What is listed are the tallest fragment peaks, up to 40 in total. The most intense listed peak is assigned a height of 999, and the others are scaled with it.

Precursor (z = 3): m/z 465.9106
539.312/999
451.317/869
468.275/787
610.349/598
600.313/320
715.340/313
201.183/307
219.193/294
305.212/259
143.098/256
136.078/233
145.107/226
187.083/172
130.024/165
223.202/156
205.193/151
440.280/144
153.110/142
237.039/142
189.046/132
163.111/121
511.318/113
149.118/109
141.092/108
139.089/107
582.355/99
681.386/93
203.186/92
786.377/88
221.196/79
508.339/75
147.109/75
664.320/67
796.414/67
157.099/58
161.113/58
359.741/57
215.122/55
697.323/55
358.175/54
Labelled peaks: 305.212 -> tag ion; 358.175 -> y(3)^2; 440.280 -> a(1); 451.317 -> y(1); 468.275 -> b(1); 511.318 -> a(2); 539.312 -> b(2); 582.355 -> a(3); 600.313 -> y(2); 610.349 -> b(3); 681.386 -> b(4); 715.340 -> y(3); 786.377 -> y(4); 796.414 -> b(5)
Best candidate: [+304.2054]-YAAAN[+0.9840]C[+45.9877]K[+304.2054] (very high)
Modifications: an iTRAQ 8-plex tag on the N-terminus, deamidation on N5, methylthio (MMTS) blocking on C6 and an iTRAQ 8-plex tag on K7 | Formula: C46[13C]14H98N14[15N]2O17S2 | Error: -3.4 ppm | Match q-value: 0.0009 | Protein: Malate dehydrogenase (MDH2, Q8GZN2) | Protein positions: 120-126 | Precursor neutral mass: 1394.710 Da

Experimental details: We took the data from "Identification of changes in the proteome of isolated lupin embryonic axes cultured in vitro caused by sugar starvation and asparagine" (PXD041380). The study covers Lupinus albus and Lupinus mutabilis. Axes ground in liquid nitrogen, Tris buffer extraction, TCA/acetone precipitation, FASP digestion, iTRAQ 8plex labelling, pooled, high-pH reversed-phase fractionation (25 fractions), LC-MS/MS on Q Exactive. Conditions of this sample: material: embryonic axes; time: 96 h in vitro culture; medium: Heller medium. Digestion was done with trypsin. The data come from Q Exactive.